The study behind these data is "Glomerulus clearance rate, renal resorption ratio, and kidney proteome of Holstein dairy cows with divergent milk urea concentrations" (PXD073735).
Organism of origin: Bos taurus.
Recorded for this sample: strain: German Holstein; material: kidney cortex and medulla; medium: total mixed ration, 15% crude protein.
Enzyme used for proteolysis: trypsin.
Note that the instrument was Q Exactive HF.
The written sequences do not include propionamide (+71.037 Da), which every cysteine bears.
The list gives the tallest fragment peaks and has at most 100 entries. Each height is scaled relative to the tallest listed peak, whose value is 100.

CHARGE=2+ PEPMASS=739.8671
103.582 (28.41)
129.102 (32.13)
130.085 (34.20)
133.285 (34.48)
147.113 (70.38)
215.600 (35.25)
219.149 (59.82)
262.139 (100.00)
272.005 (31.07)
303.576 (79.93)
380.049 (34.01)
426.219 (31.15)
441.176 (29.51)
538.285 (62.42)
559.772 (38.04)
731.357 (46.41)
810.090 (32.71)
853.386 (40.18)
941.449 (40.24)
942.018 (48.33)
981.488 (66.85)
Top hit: VFNHKEADYIDK 99%
PTMs: none
Theoretical neutral mass: 1477.7201 Da
Precursor error: -0.3 ppm
Intensity explained: 61%
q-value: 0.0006
Source protein: Zeta-crystallin (CRYZ, O97764)
Protein positions: 197-208
Species: Bos taurus
Interpreted peaks: 129.102: y(1)-H2O; 130.085: y(1)-NH3; 147.113: y(1); 219.149: a(2); 262.139: y(2); 538.285: y(4); 559.772: y(9)++; 731.357: p-NH3++; 853.386: y(7); 941.449: b(8); 981.488: y(8)